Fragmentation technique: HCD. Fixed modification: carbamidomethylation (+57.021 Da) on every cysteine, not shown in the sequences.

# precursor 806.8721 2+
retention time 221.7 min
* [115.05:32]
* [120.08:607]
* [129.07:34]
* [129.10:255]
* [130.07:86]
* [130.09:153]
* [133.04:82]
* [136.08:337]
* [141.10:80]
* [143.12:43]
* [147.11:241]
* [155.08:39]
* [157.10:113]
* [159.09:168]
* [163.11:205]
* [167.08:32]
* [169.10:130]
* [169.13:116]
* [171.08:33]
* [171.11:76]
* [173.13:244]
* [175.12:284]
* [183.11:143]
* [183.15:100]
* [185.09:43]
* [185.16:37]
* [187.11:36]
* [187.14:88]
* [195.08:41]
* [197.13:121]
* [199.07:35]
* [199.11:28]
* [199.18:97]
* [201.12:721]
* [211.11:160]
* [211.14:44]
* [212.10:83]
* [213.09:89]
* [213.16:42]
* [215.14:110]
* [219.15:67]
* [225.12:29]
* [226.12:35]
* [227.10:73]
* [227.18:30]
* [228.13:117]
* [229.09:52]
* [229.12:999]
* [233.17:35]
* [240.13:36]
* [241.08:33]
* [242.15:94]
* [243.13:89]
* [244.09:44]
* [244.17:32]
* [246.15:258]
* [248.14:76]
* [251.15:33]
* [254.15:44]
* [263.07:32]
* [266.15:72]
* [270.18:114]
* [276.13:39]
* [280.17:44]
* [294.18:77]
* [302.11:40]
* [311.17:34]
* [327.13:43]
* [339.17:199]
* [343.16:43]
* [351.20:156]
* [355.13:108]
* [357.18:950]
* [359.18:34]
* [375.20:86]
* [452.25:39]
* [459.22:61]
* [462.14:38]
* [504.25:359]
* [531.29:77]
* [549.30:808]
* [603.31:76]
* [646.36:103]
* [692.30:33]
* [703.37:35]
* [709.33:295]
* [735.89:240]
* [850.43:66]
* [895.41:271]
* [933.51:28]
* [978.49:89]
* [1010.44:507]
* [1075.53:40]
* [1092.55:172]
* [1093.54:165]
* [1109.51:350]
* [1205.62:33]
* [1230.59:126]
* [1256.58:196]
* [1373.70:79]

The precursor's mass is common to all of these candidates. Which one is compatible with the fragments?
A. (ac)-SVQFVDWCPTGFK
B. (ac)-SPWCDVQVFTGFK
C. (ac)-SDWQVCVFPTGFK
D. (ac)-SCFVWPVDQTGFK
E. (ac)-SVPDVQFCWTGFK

A

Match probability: 0.90
Ion assignments:
120.08	imm F
129.10	y1-H2O+
130.09	y1-NH3+
133.04	imm C(cam)
147.11	y1+
159.09	imm W
171.11	int PT-CO
199.11	int PT
201.12	a2+
211.11	b2-H2O+
228.13	int VQ
229.12	b2+
248.14	int QF-CO
276.13	int QF
294.18	y2+
302.11	int DW
339.17	b3-H2O+
351.20	y3+
357.18	b3+
375.20	int VQF
452.25	y4+
462.14	int DWC
504.25	b4+
531.29	y5-H2O+
549.30	y5+
603.31	b5+
692.30	y6-NH3+
709.33	y6+
895.41	y7+
1010.44	y8+
1109.51	y9+
1256.58	y10+